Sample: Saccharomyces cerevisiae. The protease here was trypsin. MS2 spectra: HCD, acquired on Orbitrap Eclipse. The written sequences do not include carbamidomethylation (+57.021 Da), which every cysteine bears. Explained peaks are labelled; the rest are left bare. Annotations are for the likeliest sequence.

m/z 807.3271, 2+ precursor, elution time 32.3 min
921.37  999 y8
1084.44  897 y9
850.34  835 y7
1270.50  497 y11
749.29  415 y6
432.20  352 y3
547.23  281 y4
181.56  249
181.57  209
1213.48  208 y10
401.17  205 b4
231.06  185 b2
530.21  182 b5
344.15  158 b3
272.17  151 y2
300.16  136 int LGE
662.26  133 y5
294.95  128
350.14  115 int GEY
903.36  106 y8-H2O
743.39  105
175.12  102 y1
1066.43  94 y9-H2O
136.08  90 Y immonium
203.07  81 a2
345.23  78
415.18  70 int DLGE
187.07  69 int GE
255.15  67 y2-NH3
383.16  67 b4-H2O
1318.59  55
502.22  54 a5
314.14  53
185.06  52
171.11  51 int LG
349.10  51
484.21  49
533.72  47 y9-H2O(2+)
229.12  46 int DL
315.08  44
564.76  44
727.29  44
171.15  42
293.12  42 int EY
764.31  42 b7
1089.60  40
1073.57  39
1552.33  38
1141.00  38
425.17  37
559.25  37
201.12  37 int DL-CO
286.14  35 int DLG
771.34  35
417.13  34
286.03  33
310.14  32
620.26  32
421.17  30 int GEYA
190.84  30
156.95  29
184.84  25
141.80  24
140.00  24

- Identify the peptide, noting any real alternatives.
  DDLGEYATSDDCPR (prob. 99%)

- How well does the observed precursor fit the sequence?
  The error is +5.3 ppm relative to the theoretical m/z of 807.3228.